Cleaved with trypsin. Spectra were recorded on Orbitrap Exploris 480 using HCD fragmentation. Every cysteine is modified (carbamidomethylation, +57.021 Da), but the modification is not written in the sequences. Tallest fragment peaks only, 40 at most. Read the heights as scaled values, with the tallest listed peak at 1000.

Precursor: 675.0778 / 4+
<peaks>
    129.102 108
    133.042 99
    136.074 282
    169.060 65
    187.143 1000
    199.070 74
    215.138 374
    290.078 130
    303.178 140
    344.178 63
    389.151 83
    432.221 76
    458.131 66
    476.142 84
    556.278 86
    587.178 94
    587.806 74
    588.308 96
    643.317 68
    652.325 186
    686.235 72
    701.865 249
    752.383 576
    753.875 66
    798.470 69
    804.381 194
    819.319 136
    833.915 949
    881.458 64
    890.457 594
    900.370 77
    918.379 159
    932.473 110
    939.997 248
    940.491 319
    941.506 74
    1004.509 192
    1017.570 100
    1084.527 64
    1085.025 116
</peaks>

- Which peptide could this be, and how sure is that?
  TLEGECEVLYTVEEIKKEDEQR
Chance of being right: 0.99

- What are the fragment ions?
  133.04: imm. C(cam)
136.07: imm. Y
187.14: a2
215.14: b2
290.08: int. EC
303.18: y2
344.18: b3
432.22: y3
476.14: int. EGEC
556.28: y13+++
587.81: y9++
588.31: y9++ 13C
643.32: y10-H2O++
652.33: y10++
701.87: y11++
752.38: y12++
804.38: y6
819.32: b7
833.92: y13++
881.46: y14-H2O++
890.46: y14++
900.37: b8-H2O
918.38: b8
932.47: y7
940.00: y15++
940.49: y15++ 13C
1004.51: y16++
1084.53: y17++
1085.03: y17++ 13C